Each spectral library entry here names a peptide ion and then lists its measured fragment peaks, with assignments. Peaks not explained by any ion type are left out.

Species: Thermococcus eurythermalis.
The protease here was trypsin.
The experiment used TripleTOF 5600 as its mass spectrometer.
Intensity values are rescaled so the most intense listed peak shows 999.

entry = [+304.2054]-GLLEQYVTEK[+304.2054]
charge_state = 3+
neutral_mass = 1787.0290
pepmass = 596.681
         m/e       Height          Ion
     136.076          587   Y immonium
     362.232          407         b(1)
     447.328          229         a(2)
     451.320          714         y(1)
     475.319          999         b(2)
     580.353          134         y(2)
     588.416          330         b(3)
     663.411           83     y(3)-H2O
     681.414          408         y(3)
     717.456          102         b(4)
     780.466          127         y(4)
     845.479          559         b(5)
    1008.580          153         b(6)
Reliability: 0.99